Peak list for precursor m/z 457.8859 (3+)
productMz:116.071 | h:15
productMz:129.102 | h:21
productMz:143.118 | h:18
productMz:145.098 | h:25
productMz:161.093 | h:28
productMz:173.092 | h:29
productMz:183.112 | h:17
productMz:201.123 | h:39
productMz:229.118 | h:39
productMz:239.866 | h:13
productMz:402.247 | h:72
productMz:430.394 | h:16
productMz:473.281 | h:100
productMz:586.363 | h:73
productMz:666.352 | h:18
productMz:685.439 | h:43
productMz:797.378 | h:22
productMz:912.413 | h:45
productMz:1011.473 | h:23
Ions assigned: y5 = 666.352; y6 +M = 797.378; y7 +D = 912.413; y8 +V = 1011.473; y1-H2O = 129.102; a2 = 161.093
Match: TSTAVDMDEFKK, 90%
Molecular formula: C58H94N14O22S; Calculated mass: 1370.6388 Da; Bond coverage: 4 of 11; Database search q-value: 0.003; Protein match: Proline--tRNA ligase (proS, A0A4P9CCC4)
Probable second peptide in the scan: EVVLAGAVR (2+), giving b2 = 229.118; y4 = 402.247; y5 = 473.281; y6 = 586.363; y7 = 685.439

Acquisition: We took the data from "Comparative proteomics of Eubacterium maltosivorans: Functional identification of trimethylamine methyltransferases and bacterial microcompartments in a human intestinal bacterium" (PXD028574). Sample: Eubacterium maltosivorans. Sample conditions: material: cells; medium: basal medium with 2.5 g/L peptone and 2.5 g/L yeast extract; time: late exponential phase. Proteolysis was carried out with trypsin. These are HCD spectra acquired on Orbitrap Exploris 480.